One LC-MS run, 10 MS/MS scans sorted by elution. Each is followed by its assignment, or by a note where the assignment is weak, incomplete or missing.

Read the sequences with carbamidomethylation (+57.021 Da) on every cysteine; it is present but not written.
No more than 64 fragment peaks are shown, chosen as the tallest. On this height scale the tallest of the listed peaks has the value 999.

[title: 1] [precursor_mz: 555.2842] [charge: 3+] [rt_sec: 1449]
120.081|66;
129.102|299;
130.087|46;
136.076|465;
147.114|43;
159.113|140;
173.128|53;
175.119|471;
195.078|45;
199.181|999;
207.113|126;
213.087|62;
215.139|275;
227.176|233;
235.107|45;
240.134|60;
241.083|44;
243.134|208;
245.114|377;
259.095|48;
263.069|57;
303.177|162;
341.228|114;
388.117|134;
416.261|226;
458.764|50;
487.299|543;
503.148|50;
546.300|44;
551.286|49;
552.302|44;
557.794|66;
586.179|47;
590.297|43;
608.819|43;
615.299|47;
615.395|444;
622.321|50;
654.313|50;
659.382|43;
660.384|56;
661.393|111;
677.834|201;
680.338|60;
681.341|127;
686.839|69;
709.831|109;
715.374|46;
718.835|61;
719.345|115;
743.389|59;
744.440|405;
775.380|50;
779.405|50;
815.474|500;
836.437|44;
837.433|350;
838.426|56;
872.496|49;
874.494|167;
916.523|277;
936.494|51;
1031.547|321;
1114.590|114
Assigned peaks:
mz,ion
175.12,y1
199.18,a2
215.14,int(LE-CO)
227.18,b2
241.08,int(EE-H2O)
243.13,int(LE)
259.10,int(EE)
263.07,int(M(+15.99)D)
303.18,y2
416.26,y3
458.76,y8^2
487.30,y4
615.40,y5
622.32,y11-CH4SO^2
654.31,y11^2
686.84,y12-CH4SO^2
709.83,y12-H2O^2
718.84,y12^2
744.44,y6
775.38,y13^2
815.47,y7
916.52,y8
1031.55,y9
1114.59,y10-CH4SO
Top candidate: ILEEM(+15.99)DTAEKALQR picked at isotope +1
Estimated probability: 0.99
Share of listed intensity explained: 59%
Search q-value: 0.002
Residues whose order the peaks leave open: E4-M5

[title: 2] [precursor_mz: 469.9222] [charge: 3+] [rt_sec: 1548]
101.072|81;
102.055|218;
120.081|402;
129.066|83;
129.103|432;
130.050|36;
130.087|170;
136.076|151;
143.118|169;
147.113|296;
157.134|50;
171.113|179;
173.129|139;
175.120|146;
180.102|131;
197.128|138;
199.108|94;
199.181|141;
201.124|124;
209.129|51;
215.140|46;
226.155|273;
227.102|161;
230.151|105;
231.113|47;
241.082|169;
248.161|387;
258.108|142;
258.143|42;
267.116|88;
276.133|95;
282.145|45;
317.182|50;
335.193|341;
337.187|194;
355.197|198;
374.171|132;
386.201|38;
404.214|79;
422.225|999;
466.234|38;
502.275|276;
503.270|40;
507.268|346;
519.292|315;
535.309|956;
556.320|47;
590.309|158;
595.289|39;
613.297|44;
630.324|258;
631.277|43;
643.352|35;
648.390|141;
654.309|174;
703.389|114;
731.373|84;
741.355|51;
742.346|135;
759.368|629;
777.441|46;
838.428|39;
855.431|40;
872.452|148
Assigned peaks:
mz,ion
101.07,imm(Q)
102.06,imm(E)
120.08,imm(F)
129.10,y1-H2O
130.09,y1-NH3
147.11,y1
173.13,int(IS-CO)
199.11,int(PE-CO)
201.12,int(IS)
209.13,b2-NH3
226.16,b2
227.10,int(PE)
230.15,y2-H2O
248.16,y2
258.11,int(QE)
276.13,int(FQ)
317.18,y3-H2O
335.19,y3
337.19,b3-H2O
355.20,b3
374.17,int(PEF)
404.21,y4-H2O
422.23,y4
535.31,y5
613.30,b5-NH3
630.32,b5
648.39,y6
731.37,a6
741.36,b6-H2O
742.35,b6-NH3
759.37,b6
777.44,y7
855.43,b7-NH3
872.45,b7
Top candidate: KPEFQEIISSTK picked at isotope +1
Estimated probability: 0.99
Share of listed intensity explained: 70%
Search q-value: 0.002
Residues whose order the peaks leave open: K1-P2, F4-Q5

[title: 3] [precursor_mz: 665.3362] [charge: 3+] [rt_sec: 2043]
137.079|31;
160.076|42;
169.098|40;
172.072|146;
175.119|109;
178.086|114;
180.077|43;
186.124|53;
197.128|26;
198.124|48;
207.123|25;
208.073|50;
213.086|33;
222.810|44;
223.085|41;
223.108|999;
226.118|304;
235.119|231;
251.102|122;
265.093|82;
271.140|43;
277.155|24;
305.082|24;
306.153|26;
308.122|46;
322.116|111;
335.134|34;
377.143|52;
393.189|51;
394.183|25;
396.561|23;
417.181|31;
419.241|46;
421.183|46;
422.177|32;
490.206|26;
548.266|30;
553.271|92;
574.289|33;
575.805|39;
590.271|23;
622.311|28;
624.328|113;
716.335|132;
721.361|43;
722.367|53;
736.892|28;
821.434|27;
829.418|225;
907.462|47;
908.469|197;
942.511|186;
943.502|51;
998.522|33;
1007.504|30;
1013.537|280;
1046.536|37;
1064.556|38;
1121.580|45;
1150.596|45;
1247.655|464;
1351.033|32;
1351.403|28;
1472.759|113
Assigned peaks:
mz,ion
172.07,int(GN)
175.12,y1
197.13,int(VP)
198.12,int(PQ-CO)
207.12,int(PH-CO)
223.11,a2
226.12,int(PQ)
235.12,int(PH)
251.10,b2
271.14,int(GNV)
277.16,int(LY)
306.15,int(PHA)
308.12,b3
335.13,int(YGN)
419.24,int(PHAI)
553.27,y4
575.81,y9^2
624.33,y10^2
716.34,y5
736.89,y12^2
829.42,y6
942.51,y7
1013.54,y8
1150.60,y9
1247.66,y10
1472.76,y12
Top candidate: SYGNVPQPHAILYYSQR picked at isotope +1
Estimated probability: 0.75
Also possible: SYGN(+0.98)VPQPHAILYYSQR - 0.25
The 1 Da shift has two readings: isotope or deamidation.

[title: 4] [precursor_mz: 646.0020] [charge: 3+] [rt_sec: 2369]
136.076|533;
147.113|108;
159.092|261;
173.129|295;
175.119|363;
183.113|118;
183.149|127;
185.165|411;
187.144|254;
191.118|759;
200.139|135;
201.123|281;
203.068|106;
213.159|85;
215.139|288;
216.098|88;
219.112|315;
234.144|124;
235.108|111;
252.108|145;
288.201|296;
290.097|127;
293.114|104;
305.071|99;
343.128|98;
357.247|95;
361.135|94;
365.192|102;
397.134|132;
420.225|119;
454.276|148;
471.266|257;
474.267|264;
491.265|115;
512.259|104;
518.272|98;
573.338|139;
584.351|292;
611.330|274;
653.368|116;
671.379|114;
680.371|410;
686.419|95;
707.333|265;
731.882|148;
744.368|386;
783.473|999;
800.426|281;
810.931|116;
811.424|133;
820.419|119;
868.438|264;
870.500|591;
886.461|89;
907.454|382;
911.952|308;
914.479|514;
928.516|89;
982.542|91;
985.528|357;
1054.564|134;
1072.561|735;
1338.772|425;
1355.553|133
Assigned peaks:
mz,ion
147.11,y1
159.09,imm(W)
216.10,int(SAG)
234.14,y2
420.23,y3
471.27,b5
491.27,y4
584.35,b6
653.37,b7-H2O
671.38,b7
707.33,y6
800.43,b8
820.42,y7
907.45,y8
914.48,b9
Top candidate: RVSAGLSENLSLSEAWSK picked at isotope +2
Estimated probability: 0.90
Also possible: RVSAGLSEN(+0.98)LSLSEAWSK picked at isotope +1 - 0.05
The 1 Da shift has two readings: isotope or deamidation.
Share of listed intensity explained: 21%
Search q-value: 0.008
Residues whose order the peaks leave open: R1-G5, S13-E14

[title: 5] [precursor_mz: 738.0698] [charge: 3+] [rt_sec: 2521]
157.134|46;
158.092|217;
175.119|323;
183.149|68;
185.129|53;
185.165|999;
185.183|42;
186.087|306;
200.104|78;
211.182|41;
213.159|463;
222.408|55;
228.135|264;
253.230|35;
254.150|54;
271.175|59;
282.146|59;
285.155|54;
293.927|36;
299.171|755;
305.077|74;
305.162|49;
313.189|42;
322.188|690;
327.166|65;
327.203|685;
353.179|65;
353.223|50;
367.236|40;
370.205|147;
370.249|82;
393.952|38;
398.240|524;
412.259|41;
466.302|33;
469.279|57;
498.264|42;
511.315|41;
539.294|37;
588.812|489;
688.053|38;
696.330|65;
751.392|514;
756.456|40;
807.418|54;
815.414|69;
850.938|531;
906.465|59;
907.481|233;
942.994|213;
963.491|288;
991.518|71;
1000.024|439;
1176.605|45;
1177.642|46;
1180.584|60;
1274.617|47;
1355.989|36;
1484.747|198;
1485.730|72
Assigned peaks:
mz,ion
157.13,int(AL-CO)
158.09,y1-NH3
175.12,y1
185.13,int(AL)
185.17,a2
186.09,int(NA)
200.10,int(AQ)
213.16,b2
228.14,int(IN)
299.17,int(INA)
305.16,y2-NH3
313.19,int(LAQ)
322.19,y2
327.20,b3
370.21,int(NALA)
398.24,b4
539.29,int(PIDGR)
588.81,y11^2
696.33,y6
751.39,y14^2
815.41,y15^2
850.94,y16^2
906.47,y8
907.48,y17^2
942.99,y18^2
963.49,y9
991.52,y19-NH3^2
1000.02,y19^2
1176.61,y11
1274.62,y12-NH3
1484.75,y14-NH3
Top candidate: VINALAQPIDGRGPIASSEFR picked at isotope +1
Estimated probability: 0.99
Share of listed intensity explained: 86%
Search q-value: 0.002
Residues whose order the peaks leave open: V1-I2, P8-D10, G11-R12, P14-I15, A16-E19

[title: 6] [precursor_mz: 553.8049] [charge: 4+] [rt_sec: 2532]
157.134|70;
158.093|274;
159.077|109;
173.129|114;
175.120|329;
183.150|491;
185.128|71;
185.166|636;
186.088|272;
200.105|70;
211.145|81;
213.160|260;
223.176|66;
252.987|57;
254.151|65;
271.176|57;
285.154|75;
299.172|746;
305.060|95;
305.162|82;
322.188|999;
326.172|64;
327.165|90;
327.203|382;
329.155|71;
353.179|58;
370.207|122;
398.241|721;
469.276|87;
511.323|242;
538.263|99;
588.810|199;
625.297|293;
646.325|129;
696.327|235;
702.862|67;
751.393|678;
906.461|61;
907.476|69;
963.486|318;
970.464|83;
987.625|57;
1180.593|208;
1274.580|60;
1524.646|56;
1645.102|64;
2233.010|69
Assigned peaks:
mz,ion
157.13,int(AL-CO)
158.09,y1-NH3
159.08,int(AS)
175.12,y1
183.15,int(PI-CO)
185.13,int(AL)
185.17,a2
186.09,int(NA)
200.11,int(AQ)
211.15,int(PI)
213.16,b2
299.17,int(INA)
305.16,y2-NH3
322.19,y2
326.17,int(PID)
327.20,b3
329.16,int(DGR)
370.21,int(NALA)
398.24,b4
511.32,b5
538.26,y4
588.81,y11^2
625.30,y5
646.33,y12^2
696.33,y6
702.86,y13^2
751.39,y14^2
906.46,y8
907.48,y17^2
963.49,y9
Top candidate: VINALAQPIDGRGPIASSEFR picked at isotope +1
Estimated probability: 0.99
Share of listed intensity explained: 86%
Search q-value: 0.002
Residues whose order the peaks leave open: V1-I2, A6-Q7, G11-R12, P14-I15, S18-E19

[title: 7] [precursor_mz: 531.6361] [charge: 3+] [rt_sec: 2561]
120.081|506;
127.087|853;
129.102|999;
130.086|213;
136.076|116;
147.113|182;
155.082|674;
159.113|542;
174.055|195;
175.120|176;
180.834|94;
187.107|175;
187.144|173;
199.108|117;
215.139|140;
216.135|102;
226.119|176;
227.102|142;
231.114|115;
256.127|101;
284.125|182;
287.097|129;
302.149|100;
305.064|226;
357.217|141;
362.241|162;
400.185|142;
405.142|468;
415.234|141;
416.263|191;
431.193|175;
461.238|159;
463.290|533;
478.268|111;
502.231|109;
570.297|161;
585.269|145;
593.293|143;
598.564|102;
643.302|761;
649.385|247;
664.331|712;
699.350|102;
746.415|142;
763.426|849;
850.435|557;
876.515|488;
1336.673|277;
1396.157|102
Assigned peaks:
mz,ion
120.08,imm(F)
127.09,a2
129.10,y1-H2O
130.09,y1-NH3
147.11,y1
155.08,b2
159.11,int(SV-CO)
187.11,int(SV)
187.14,int(TI-CO)
199.11,int(PE-CO)
215.14,int(TI)
216.14,int(SK)
227.10,int(PE)
256.13,a3
284.13,b3
362.24,y3
431.19,b4
463.29,y4
502.23,b5
585.27,b6-H2O
649.39,y6
763.43,y7
876.52,y8
Top candidate: GPEFATIINSVTSKK picked at isotope +1
Estimated probability: 0.90
Share of listed intensity explained: 58%
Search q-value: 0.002
Residues whose order the peaks leave open: G1-P2, T6-I7, S10-V11, S13-K14

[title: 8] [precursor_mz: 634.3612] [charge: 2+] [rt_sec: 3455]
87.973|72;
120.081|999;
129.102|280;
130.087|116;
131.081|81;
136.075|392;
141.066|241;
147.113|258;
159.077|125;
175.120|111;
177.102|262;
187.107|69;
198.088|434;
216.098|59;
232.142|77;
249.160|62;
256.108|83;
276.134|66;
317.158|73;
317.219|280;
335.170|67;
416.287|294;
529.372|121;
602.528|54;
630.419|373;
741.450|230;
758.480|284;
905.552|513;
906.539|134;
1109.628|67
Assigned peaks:
mz,ion
120.08,imm(F)
129.10,y1-H2O
130.09,y1-NH3
131.08,a2
141.07,b2-H2O
147.11,y1
159.08,b2
198.09,b3-H2O
216.10,b3
276.13,int(FQ)
317.22,y3
416.29,y4
529.37,y5
630.42,y6
741.45,y7-NH3
758.48,y7
905.55,y8
1109.63,y10
Top candidate: GTGFFQTIVGLK
Estimated probability: 0.99
Error: +8.4 ppm
Share of listed intensity explained: 77%
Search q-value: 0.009
Termini: one end was not made by the enzyme
Residues whose order the peaks leave open: G1-T2, G10-L11

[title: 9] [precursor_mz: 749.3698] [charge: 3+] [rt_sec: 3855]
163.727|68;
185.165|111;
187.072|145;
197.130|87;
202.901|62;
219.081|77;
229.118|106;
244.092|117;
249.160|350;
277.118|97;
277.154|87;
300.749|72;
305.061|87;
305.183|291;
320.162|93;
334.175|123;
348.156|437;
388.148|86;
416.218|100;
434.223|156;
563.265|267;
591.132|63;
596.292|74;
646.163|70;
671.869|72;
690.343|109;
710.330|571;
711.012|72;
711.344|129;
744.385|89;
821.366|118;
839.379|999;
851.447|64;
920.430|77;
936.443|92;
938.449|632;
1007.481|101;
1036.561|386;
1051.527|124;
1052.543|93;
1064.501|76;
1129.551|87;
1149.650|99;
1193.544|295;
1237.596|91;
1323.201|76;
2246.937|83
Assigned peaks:
mz,ion
187.07,int(GE)
219.08,int(M(+15.99)A)
229.12,int(EV)
244.09,int(NE)
249.16,a2
277.12,int(EF)
277.15,b2
305.18,y3
334.18,b3
416.22,y4-H2O
434.22,y4
563.27,y5
690.34,b6
710.33,y6
821.37,y7-H2O
839.38,y7
920.43,y8-H2O
936.44,b8
938.45,y8
1007.48,b9
1051.53,y9
1064.50,b10
1129.55,b11-CH4SO
1193.54,b11
1237.60,y11
Top candidate: IYGLNEVM(+15.99)AGELVEFEEGTK picked at isotope +2
Estimated probability: 0.99
Share of listed intensity explained: 68%
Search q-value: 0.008
Residues whose order the peaks leave open: I1-Y2, L4-E6, V7-M8, G18-K20

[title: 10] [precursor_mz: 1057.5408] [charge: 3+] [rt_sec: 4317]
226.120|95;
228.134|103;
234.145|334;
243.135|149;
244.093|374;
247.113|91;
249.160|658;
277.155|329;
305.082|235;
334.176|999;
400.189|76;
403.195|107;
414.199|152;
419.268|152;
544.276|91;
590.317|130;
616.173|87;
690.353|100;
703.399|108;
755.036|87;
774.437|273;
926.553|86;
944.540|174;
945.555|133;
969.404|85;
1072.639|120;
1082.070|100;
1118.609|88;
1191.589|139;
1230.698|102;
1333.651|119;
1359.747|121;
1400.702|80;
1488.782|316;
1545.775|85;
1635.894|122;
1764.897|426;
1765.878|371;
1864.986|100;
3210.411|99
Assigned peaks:
mz,ion
228.13,int(LN)
234.15,y2
243.14,int(EL)
244.09,int(NE)
247.11,int(VM(+15.99))
249.16,a2
277.16,b2
334.18,b3
414.20,int(GLNE)
544.28,b5-NH3
590.32,y5
690.35,b6
703.40,y6
774.44,y7
944.54,y9
1072.64,y10
1082.07,y20^2
1230.70,y12
1359.75,y13
1488.78,y14
1764.90,y16
Top candidate: IYGLNEVM(+15.99)AGELVEFEEGTKGIALNLESK picked at isotope +1
Estimated probability: 0.98
Share of listed intensity explained: 69%
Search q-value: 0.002
Residues whose order the peaks leave open: I1-Y2, L4-E6, V7-A9, G10-V13, E14-F15, G18-T19, G21-I22, N25-E27, S28-K29

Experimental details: The enzyme used for digestion was trypsin. Data were collected with HCD fragmentation on Q Exactive HF.